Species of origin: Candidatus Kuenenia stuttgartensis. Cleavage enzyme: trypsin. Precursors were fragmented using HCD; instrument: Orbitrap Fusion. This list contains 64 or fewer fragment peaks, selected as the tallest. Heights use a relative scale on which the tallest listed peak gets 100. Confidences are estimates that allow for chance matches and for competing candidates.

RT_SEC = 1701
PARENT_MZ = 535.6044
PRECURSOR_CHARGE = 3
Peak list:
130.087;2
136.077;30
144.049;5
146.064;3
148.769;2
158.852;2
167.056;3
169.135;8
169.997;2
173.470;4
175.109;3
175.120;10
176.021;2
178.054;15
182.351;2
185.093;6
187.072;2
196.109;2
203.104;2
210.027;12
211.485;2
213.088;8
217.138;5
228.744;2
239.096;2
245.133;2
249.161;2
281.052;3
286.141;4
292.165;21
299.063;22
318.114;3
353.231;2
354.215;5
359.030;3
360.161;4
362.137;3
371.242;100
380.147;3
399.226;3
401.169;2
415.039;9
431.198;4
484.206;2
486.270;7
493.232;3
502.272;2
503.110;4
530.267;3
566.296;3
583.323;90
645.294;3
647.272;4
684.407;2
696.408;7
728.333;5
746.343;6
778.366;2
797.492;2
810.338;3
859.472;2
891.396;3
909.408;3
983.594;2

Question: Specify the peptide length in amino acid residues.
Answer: A total of 14 residues.

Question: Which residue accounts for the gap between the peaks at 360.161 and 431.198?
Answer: The spacing comes out at 71.037. That corresponds to alanine (A), residue mass 71.037.

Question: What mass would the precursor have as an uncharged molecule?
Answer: Take the m/z, subtract 1.00728, multiply what remains by 3, and you get 1603.791 Da.

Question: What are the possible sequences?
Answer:
1) LMDAVDTYIPDPVR: 99%

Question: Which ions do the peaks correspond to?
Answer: imm Y = 136.08 | y1 = 175.12 | int. PD-CO = 185.09 | int. DA = 187.07 | int. PD = 213.09 | a2 = 217.14 | b2 = 245.13 | int. DAV = 286.14 | y5++ = 292.17 | int. MDA = 318.11 | y3-H2O = 353.23 | y3-NH3 = 354.22 | b3 = 360.16 | int. DTY-H2O = 362.14 | y3 = 371.24 | int. DTY = 380.15 | int. DAVD = 401.17 | b4 = 431.20 | y4 = 486.27 | int. DTYI = 493.23 | a5 = 502.27 | b5 = 530.27 | y5-NH3 = 566.30 | y5 = 583.32 | b6 = 645.29 | y6 = 696.41 | b7-H2O = 728.33 | b7 = 746.34 | y7 = 859.47 | b8-H2O = 891.40 | b8 = 909.41